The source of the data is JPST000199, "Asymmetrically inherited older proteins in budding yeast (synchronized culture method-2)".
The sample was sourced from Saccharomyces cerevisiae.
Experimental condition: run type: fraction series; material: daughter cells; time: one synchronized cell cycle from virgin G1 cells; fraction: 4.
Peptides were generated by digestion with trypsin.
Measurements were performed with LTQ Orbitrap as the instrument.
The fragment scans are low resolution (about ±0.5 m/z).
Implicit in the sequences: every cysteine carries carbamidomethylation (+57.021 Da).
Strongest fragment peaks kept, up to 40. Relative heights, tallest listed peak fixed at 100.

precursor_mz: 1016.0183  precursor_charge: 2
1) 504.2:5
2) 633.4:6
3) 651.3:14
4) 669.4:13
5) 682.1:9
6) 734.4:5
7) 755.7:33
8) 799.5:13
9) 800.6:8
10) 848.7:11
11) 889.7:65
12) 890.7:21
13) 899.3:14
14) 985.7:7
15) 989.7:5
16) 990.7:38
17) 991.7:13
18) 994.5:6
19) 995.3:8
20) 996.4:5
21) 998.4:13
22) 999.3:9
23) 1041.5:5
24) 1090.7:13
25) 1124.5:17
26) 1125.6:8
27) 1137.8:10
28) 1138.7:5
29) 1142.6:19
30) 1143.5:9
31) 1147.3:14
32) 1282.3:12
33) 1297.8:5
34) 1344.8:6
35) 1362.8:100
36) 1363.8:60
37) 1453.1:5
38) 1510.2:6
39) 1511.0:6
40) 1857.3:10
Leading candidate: SFTGEFPQFTPQEQLIR[+6.0201]
How sure: 99%
Close rivals: none
Mods: a heavy SILAC label on R17; Molecular formula: C87[13C]6H137N23O28; Theoretical neutral mass: 2030.0205 Da; From protein: Cyclin-dependent kinase inhibitor FAR1 (FAR1, P21268); Organism: Saccharomyces cerevisiae; Observed mass: 2030.022 Da; Order taken from the database: S1-F2, G4-E5, P11-R17
Labelled peaks:
889.7  y7+
990.7  y8+ +T
1137.8  y9+ +F
633.4  y10++ +Q
1362.8  y11+ +P
682.1  y11++
755.7  y12++ +F
848.7  y14++ +GE
899.3  y15++ +T
669.4  b6+
1041.5  b9+ +PQF
1142.6  b10+ +T
1344.8  y11-H2O+
651.3  b6-H2O+
1124.5  b10-H2O+
890.7  y7+ M+1
991.7  y8+ M+1
1138.7  y9+ M+1
1143.5  b10+ M+1
1363.8  y11+ M+1